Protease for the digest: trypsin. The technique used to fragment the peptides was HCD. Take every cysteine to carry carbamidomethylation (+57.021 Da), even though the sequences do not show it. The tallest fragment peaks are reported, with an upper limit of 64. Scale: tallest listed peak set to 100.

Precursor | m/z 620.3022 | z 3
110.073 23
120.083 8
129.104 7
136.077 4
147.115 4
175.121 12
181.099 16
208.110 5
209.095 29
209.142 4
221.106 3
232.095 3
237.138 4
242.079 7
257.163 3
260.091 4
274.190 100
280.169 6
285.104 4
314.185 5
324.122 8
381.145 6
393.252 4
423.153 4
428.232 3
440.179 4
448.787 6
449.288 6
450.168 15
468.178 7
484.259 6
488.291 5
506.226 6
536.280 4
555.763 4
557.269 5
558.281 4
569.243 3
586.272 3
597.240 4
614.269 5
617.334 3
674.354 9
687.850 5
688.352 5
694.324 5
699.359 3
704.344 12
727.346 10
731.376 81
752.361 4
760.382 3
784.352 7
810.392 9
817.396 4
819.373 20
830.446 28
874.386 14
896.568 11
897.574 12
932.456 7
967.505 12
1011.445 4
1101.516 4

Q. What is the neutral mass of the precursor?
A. 1857.885 Da, obtained as 3 × (m/z − 1.00728).

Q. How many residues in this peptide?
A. Length: 17 residues.

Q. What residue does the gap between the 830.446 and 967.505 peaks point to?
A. The residue mass of histidine (H) is 137.059, which matches the gap of 137.059.

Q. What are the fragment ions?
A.
| m/z | ion |
|---|---|
| 110.073 | H immonium |
| 120.083 | F immonium |
| 175.121 | y1 |
| 208.110 | b2-H2O |
| 209.095 | b2-NH3 |
| 209.142 | int HV-CO |
| 237.138 | int HV |
| 242.079 | int DGS-H2O |
| 257.163 | y2-NH3 |
| 260.091 | int DGS |
| 274.190 | y2 |
| 285.104 | int M[+15.9949]H |
| 324.122 | b3-NH3 |
| 381.145 | b4-NH3 |
| 468.178 | b5-NH3 |
| 484.259 | y9(2+) |
| 488.291 | y4 |
| 506.226 | b9-H2O(2+) |
| 555.763 | b10-H2O(2+) |
| 614.269 | b6-H2O |
| 617.334 | y5 |
| 674.354 | y6 |
| 687.850 | y12(2+) |
| 688.352 | y12(2+) 13C |
| 727.346 | b7-H2O |
| 731.376 | y7 |
| 784.352 | b15-H2O(2+) |
| 817.396 | y15(2+) |
| 830.446 | y8 |
| 874.386 | b8-H2O |
| 967.505 | y9 |
| 1011.445 | b9-H2O |

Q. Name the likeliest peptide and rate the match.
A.
1. QPDGSFLM[+15.9949]HVGGEVDVR (99%)

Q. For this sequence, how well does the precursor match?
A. Compared with the calculated m/z (620.2966), the error amounts to +9.0 ppm.

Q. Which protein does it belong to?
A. Protein farnesyltransferase subunit beta (FNTB, P49356), residues 186 to 202.

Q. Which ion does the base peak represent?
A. m/z: 274.190 | Ion: y2 | Description: the last 2 residues (VR), charge 1+